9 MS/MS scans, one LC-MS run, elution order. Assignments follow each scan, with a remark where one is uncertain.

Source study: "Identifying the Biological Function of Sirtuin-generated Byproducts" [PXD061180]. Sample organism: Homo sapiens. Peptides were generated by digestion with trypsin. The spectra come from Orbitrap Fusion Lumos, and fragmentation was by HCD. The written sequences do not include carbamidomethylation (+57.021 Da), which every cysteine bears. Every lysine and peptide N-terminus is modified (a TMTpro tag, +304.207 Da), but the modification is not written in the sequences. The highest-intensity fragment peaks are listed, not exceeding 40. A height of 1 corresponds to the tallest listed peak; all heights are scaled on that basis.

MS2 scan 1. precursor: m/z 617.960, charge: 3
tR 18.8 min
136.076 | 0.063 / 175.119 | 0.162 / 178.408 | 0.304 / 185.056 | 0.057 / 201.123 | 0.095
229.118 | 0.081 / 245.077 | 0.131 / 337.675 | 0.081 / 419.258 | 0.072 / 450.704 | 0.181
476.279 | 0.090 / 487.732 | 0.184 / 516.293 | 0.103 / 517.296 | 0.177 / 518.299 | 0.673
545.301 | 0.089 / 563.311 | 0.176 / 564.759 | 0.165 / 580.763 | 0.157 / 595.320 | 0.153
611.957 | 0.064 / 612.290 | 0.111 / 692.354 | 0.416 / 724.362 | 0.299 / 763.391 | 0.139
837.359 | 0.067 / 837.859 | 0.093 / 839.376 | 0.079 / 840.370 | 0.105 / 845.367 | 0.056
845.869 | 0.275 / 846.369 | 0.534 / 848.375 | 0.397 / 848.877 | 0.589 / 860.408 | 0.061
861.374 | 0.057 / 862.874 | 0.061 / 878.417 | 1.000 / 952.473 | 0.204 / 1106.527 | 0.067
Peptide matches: unassigned
Neutral mass: 1850.858 Da

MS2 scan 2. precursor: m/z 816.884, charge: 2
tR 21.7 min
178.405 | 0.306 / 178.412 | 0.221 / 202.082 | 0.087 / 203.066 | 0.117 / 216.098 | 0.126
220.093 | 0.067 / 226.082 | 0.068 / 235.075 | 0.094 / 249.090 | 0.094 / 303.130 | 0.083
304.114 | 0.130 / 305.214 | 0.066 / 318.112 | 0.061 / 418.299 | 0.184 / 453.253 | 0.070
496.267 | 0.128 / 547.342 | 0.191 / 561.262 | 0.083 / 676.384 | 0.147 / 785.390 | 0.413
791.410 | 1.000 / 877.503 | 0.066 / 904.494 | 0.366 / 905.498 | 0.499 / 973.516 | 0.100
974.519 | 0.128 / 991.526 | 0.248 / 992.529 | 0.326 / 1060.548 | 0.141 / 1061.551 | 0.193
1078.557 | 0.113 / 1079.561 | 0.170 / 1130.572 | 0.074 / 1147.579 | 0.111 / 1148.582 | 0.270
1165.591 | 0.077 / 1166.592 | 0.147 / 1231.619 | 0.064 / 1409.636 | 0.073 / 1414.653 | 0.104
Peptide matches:
1) LEEDISSSM[Oxidation]TNS - 99%
Formula: C59[13C]7H110N14[15N]2O29S; Theoretical neutral mass: 1631.7521 Da; Protein: Poly(rC)-binding protein 2 (PCBP2, Q15366); Neutral mass: 1631.753 Da; Order not shown by the fragments: M9-T10, N11-S12
Ions assigned:
791.41  b4
904.49  b5
991.53  b6
547.34  b2
418.30  b1
676.38  b3
1060.55  b7-H2O
304.11  y3-NH3
216.10  TN internal
203.07  y2-NH3
1078.56  b7
1147.58  b8-H2O
973.52  b6-H2O
249.09  M[Oxidation]T internal
235.08  SM[Oxidation] internal
202.08  y2-H2O
303.13  y3-H2O
1165.59  b8
220.09  y2
305.21  cleaved tag

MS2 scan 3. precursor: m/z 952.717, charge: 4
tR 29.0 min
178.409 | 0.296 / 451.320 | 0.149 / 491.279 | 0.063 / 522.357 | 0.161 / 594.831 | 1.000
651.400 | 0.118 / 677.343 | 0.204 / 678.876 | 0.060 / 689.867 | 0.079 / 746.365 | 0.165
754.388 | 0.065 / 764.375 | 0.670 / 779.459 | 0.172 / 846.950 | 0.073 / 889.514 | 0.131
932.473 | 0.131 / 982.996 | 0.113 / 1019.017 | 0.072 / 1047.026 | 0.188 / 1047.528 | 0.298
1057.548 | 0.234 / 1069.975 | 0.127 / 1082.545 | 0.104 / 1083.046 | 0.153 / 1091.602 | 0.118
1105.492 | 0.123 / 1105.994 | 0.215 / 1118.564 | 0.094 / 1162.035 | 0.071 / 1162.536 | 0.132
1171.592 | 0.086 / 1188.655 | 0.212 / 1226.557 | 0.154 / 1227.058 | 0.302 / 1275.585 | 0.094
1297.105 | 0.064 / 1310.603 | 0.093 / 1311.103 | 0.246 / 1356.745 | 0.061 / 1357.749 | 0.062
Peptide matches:
1) GEGESPPVNGTDEAAGATGDAIEPAPPSQGAEAK and a sodium ion in place of a proton (+21.982 Da), position not fixed by the fragments - 90%
Protein: MARCKS-related protein (MARCKSL1, P49006); Neutral mass: 3806.839 Da
Ions assigned:
594.83  y9^2
764.38  b5
1047.53  y19^2 13C
1057.55  b8
1188.66  y9
677.34  b4
1047.03  y19^2
779.46  y5
746.37  b5-H2O
522.36  y2
1083.05  y20^2 13C
451.32  y1
932.47  y16^2
889.51  y6-H2O
651.40  y3
1091.60  y8
983.00  y17^2
1082.55  y20^2
1171.59  b9
754.39  y12^2
491.28  b2
1357.75  y11 13C
1356.75  y11
678.88  y11^2

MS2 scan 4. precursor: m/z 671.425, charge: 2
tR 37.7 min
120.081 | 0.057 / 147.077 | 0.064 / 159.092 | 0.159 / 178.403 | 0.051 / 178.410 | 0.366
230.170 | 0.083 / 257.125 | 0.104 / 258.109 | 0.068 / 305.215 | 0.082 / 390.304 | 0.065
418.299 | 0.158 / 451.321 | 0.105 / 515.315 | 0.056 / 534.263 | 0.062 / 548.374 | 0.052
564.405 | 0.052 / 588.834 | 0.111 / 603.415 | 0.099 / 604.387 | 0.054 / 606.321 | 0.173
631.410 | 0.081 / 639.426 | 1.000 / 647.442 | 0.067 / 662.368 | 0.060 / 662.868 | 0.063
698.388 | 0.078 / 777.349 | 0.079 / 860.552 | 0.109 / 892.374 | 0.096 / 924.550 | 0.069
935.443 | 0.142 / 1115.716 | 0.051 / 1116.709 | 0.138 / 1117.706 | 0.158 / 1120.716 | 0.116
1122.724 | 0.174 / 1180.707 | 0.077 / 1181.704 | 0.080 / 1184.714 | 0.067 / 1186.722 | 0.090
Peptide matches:
1) IGGVM[Oxidation]LK - 70%
2) something unlisted - 30%
Neutral mass: 1340.835 Da
Ions assigned:
639.43  precursor-CH4SO^2
418.30  b1
860.55  y6-CH4SO
451.32  y1
603.42  a4
305.22  cleaved tag
631.41  b4
924.55  y6
647.44  y3-CH4SO
390.30  a1
564.41  y2

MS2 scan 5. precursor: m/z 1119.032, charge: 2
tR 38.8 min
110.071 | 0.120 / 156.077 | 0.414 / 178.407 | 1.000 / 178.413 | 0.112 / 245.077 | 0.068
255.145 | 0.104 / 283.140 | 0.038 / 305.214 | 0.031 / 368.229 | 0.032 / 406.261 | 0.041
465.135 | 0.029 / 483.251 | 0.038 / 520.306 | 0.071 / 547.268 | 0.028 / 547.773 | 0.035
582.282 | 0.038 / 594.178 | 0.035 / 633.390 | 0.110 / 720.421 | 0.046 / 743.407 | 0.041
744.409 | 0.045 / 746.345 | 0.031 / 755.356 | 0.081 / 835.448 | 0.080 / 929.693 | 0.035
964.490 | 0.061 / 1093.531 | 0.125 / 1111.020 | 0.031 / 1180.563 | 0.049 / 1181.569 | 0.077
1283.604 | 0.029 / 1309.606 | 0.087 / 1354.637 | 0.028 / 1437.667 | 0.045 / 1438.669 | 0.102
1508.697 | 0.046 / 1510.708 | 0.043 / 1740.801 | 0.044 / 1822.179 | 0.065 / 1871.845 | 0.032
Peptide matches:
1) TNISDEESEQATEMLVH - 99%
Formula: C86[13C]7H150N22[15N]2O37S; Theoretical neutral mass: 2236.0490 Da; Protein: Vinculin (VCL, P18206); Neutral mass: 2236.049 Da; Order not shown by the fragments: T12-M14
Ions assigned:
156.08  y1
1093.53  b7
110.07  imm H
633.39  b3
255.15  y2
1309.61  b9
835.45  b5
520.31  b2
245.08  DE internal
964.49  b6
1180.56  b8
720.42  b4
1508.70  b11
1437.67  b10
406.26  b1
368.23  y3
305.21  cleaved tag

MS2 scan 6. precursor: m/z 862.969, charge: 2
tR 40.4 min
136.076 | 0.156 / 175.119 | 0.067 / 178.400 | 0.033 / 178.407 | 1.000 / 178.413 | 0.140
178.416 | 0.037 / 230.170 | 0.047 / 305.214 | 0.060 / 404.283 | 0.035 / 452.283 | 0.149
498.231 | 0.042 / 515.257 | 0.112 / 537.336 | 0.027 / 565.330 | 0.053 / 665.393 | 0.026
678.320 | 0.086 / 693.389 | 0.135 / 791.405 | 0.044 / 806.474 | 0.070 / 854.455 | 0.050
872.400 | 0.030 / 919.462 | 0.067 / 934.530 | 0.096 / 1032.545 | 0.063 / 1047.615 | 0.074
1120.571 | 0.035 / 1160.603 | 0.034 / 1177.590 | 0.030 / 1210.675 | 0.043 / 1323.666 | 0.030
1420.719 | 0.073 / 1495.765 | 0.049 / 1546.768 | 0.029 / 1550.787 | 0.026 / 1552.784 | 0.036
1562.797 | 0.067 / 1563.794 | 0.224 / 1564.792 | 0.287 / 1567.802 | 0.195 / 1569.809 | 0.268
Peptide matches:
1) PYQLQIYPNER - 99%
Formula: C73[13C]7H122N18[15N]2O22; Theoretical neutral mass: 1723.9218 Da; Protein: Dipeptidyl peptidase 9 (DPP9, Q86TI2); Neutral mass: 1723.923 Da; Order not shown by the fragments: P8-E10
Ions assigned:
136.08  imm Y
693.39  b3
515.26  y4
934.53  b5
678.32  y5
1047.62  b6
806.47  b4
919.46  y7
175.12  y1
1032.55  y8
305.21  cleaved tag
565.33  b2
854.46  precursor-NH3^2
791.41  y6
1210.68  b7
498.23  y4-NH3
1160.60  y9
1323.67  y10
537.34  a2
665.39  a3

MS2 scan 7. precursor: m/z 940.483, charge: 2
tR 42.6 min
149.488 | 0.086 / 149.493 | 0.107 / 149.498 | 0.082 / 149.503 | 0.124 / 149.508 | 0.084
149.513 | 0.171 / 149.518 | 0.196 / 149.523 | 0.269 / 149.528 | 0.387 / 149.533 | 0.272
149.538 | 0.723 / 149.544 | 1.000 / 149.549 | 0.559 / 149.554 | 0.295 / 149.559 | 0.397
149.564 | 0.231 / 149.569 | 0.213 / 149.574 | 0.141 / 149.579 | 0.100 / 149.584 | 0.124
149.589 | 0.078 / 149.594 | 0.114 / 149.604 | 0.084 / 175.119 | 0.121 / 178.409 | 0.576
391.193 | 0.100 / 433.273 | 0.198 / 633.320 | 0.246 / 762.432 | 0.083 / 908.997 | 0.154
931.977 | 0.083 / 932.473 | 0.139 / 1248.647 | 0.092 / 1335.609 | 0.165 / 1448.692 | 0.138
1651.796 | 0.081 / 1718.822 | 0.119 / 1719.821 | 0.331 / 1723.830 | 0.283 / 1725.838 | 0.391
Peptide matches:
1) QISELQEDLESER - 80%
2) something unlisted - 20%
Neutral mass: 1878.951 Da
Ions assigned:
633.32  y5
433.27  b1
175.12  y1
391.19  y3
762.43  b4

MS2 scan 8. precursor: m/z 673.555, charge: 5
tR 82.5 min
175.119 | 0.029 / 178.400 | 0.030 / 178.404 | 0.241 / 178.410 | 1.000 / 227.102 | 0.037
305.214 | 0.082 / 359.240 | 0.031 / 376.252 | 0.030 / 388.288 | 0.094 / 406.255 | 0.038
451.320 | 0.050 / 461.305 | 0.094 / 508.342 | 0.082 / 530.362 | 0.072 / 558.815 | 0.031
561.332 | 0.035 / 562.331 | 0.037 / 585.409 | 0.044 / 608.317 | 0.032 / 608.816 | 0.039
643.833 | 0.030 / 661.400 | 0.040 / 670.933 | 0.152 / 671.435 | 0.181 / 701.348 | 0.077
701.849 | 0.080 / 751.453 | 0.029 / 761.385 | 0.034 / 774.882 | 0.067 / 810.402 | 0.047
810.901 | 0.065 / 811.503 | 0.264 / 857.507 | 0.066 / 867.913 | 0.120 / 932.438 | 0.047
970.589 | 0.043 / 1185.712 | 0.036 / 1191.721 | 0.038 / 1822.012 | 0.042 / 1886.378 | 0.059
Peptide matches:
1) AWVW[Oxidation]NTHADFADECPKPELLAIR - 65%
2) something unlisted - 35%
Neutral mass: 3362.739 Da
Ions assigned:
811.50  y7
671.44  y9^2 13C
670.93  y9^2
867.91  b12^2
305.21  cleaved tag
701.85  b9^2 13C
701.35  b9^2
774.88  b10^2
810.90  b11^2 13C
810.40  b11^2
932.44  b13^2
585.41  y5
661.40  b3
608.82  b7^2 13C
406.26  y7^2
562.33  b2
608.32  b7^2
359.24  y3
643.83  b8^2
376.25  b1
175.12  y1

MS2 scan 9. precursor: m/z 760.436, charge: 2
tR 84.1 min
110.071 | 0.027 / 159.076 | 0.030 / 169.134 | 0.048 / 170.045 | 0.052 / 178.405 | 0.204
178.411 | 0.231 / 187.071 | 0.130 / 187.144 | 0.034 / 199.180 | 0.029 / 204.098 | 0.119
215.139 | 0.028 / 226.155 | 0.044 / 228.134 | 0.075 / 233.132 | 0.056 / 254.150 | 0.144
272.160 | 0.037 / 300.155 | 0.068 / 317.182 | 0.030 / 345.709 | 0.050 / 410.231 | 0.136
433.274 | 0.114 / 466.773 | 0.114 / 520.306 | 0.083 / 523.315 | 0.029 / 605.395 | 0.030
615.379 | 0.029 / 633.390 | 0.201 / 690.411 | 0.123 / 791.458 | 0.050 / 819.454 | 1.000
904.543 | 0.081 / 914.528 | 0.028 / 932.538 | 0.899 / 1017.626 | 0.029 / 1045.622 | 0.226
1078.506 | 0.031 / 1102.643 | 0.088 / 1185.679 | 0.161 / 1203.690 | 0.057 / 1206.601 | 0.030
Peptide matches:
1) QSLGELIGTLNA - 99%
Formula: C60[13C]7H115N15[15N]2O22; Theoretical neutral mass: 1518.8578 Da; Protein: Triosephosphate isomerase (TPI1, P60174); Neutral mass: 1518.857 Da; Order not shown by the fragments: N11-A12
Ions assigned:
819.45  b5
932.54  b6
1045.62  b7
633.39  b3
1185.68  b9-H2O
254.15  IGT-H2O internal
187.07  y2-NH3
690.41  b4
204.10  y2
433.27  b1
1102.64  b8
520.31  b2
904.54  a6
228.13  LN internal
300.16  y3-NH3
1203.69  b9
791.46  a5
272.16  IGT internal
187.14  TL-CO internal
605.40  a3
159.08  GT internal
317.18  y3
615.38  b3-H2O
1017.63  a7
914.53  b6-H2O
215.14  TL internal